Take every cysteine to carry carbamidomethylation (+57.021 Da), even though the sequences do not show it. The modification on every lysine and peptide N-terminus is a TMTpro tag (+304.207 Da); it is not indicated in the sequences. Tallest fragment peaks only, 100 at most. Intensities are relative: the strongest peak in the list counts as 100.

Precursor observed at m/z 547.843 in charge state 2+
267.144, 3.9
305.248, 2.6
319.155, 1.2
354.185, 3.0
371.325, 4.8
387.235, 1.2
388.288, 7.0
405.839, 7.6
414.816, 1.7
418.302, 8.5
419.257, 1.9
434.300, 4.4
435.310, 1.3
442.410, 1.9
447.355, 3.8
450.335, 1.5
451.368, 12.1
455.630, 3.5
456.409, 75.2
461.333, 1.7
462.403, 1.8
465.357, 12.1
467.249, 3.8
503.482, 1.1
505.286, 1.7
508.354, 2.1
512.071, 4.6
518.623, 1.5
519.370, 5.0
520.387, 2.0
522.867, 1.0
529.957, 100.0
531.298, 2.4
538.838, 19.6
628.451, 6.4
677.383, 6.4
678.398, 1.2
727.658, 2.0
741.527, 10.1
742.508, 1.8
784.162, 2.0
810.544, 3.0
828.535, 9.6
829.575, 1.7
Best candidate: IPILSTF, probability 0.98
Intensity explained: 21%
Bonds covered: 4 of 6
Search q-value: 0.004
Measured neutral mass: 1093.671 Da
Peptide ends: one end was not made by the enzyme
Residues whose order the peaks leave open: P2-I3, T6-F7
What each peak is:
m/z 538.838: precursor-H2O 2+
m/z 741.527: b4
m/z 828.535: b5
m/z 418.302: b1
m/z 677.383: y6
m/z 628.451: b3
m/z 267.144: y2
m/z 467.249: y4
m/z 810.544: b5-H2O
m/z 678.398: y6 iso1

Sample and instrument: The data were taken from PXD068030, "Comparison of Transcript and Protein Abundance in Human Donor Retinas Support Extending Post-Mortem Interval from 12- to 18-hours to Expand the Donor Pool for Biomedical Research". Sample from Homo sapiens. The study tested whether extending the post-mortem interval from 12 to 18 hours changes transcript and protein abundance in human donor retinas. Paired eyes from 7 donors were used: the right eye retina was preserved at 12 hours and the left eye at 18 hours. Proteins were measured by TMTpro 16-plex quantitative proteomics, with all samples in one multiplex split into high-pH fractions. Enzyme: trypsin. The fragmentation method was CID, and the measurements were made on Orbitrap Eclipse.